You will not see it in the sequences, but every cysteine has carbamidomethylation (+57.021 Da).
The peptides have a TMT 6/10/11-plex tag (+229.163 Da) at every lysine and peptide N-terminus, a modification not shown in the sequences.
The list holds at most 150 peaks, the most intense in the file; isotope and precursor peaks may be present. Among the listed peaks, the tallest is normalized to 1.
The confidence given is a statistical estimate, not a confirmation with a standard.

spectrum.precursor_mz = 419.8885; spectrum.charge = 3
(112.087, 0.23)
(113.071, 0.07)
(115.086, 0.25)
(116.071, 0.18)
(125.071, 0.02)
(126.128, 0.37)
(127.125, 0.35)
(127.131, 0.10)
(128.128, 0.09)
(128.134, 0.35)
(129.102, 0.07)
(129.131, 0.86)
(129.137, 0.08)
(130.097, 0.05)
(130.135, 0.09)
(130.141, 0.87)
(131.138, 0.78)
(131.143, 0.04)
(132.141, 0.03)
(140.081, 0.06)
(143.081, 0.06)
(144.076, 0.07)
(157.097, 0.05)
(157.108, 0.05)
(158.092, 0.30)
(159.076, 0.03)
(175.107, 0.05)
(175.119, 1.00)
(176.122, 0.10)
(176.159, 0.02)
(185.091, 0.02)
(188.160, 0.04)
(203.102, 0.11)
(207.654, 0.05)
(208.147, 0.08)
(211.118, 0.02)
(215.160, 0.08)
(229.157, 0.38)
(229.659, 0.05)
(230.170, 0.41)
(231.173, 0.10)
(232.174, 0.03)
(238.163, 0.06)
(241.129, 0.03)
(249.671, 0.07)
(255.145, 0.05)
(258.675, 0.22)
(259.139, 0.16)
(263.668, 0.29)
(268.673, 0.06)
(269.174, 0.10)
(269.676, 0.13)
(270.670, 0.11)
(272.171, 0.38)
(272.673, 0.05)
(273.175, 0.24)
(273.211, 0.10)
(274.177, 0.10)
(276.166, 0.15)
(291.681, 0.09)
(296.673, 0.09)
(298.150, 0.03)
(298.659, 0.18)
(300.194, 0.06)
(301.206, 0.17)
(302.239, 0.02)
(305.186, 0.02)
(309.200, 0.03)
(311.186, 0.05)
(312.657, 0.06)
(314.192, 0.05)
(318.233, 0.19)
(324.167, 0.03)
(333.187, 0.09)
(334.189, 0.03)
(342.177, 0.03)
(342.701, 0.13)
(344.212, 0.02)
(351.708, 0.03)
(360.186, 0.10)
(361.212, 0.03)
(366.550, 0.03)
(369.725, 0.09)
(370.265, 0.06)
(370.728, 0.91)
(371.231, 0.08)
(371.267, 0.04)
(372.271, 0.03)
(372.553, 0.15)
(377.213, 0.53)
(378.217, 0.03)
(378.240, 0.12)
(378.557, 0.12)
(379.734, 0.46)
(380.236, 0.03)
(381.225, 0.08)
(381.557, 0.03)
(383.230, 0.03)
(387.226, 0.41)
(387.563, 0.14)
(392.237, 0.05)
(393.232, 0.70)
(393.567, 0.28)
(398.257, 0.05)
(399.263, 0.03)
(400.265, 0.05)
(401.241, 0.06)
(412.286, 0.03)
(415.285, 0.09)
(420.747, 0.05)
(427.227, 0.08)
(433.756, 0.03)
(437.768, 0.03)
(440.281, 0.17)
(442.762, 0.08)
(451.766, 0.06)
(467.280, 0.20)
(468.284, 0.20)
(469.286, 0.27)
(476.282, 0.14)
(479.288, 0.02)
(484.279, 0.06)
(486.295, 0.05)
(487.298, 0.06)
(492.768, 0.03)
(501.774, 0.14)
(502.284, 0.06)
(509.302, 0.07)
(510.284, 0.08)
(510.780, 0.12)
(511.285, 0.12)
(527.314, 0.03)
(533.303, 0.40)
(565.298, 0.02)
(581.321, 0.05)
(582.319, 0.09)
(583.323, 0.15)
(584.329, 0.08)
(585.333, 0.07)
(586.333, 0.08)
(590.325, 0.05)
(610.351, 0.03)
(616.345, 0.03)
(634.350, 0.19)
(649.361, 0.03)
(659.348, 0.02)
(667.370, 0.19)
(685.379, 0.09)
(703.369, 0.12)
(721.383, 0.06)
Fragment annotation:
175.12  y1
276.17  y2
377.21  y3
476.28  y4
533.30  y5
634.35  y6
301.21  b1
229.16  b2++
312.66  b3++
157.11  y1-H2O
158.09  y1-NH3
259.14  y2-NH3
360.19  y3-NH3
616.35  y6-H2O
703.37  y7-H3PO4
440.28  b2-NH3
263.67  b3-H3PO4++
314.19  b4-H3PO4++
342.70  b5-H3PO4++
392.24  b6-H3PO4++
442.76  b7-H3PO4++
273.21  a1
387.23  p-H3PO4+++
112.09  immonium R-NH3
230.17  cleaved tag
126.13  tag reporter
127.13  tag reporter
127.13  tag reporter
128.13  tag reporter
128.13  tag reporter
129.13  tag reporter
129.14  tag reporter
130.14  tag reporter
130.14  tag reporter
131.14  tag reporter
131.14  tag reporter
132.14  tag reporter isotope
176.12  y1 isotope
229.66  b2++ isotope
231.17  cleaved tag isotope
232.17  cleaved tag 2nd isotope
378.22  y3 isotope
387.56  p-H3PO4+++ isotope
Rank 1: ARS[+79.9663]TGVTTR (firm, 99%)
Mods: phosphorylation on S3
Formula: C45[13C]4H90N16[15N]O19P
Calculated monoisotopic mass: 1256.6441 Da
Precursor mass error: -0.3 ppm
Matched intensity: 50%
Bond coverage: 8 of 8
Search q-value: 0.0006

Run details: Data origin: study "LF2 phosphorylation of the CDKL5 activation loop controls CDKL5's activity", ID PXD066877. The sample analysed here came from Chlamydomonas reinhardtii. Flagella proteins separated by SDS-PAGE, in-gel trypsin digestion, TMT 6-plex labelling, high-pH reversed-phase fractionation (8 fractions) or Fe-NTA phosphopeptide enrichment; nanoLC C18 on Q Exactive Plus or Orbitrap Fusion. Sample conditions: method: TMT 6-plex, Q Exactive Plus. Protein digestion was performed with trypsin. Fragmentation method: HCD.